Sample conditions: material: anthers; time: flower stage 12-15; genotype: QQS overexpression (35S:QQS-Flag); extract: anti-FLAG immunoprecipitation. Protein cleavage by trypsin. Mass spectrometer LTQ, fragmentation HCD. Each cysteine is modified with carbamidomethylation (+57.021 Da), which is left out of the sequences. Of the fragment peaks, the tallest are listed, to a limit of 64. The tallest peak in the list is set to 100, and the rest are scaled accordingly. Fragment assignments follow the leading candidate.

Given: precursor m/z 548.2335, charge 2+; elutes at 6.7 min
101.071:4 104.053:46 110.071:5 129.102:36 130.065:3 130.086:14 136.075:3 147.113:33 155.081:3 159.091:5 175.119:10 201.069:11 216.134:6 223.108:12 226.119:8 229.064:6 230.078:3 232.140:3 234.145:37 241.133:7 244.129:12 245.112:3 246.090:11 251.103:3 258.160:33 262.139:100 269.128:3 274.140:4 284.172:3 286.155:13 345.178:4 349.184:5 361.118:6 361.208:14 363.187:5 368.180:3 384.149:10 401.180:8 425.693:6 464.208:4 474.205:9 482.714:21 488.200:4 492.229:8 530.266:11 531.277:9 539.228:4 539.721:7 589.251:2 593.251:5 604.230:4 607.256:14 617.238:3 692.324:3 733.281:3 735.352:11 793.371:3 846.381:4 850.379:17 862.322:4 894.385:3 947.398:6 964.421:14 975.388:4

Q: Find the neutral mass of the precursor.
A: It is 1094.452 Da, since (m/z − 1.00728) × 2 gives that value.

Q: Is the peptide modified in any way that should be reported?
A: No.

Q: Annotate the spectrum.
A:
147.113 → y1+ +K
234.145 → y2+ +S
363.187 → y3+ +E
492.229 → y4+ +E
607.256 → y5+ +D
735.352 → y6+ +K
368.180 → y6++
850.379 → y7+ +D
425.693 → y7++
964.421 → y8+ +N
482.714 → y8++
246.090 → b2+ +MN
361.118 → b3+ +D
245.112 → b4++ +K
733.281 → b6+ +DE
862.322 → b7+ +E
129.102 → y1-H2O+
130.086 → y1-NH3+
216.134 → y2-H2O+
345.178 → y3-H2O+
589.251 → y5-H2O+
947.398 → y8-NH3+
474.205 → y8-NH3++
229.064 → b2-NH3+
539.228 → precursor-H2O++
539.721 → precursor-NH3++
230.078 → internal-ND
244.129 → internal-DK
488.200 → internal-DKDE
104.053 → M immonium

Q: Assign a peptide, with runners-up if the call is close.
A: {"MNDKDEESK": "99%"}

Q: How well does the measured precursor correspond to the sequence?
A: Calculation gives m/z 548.2348, hence an error of -2.3 ppm.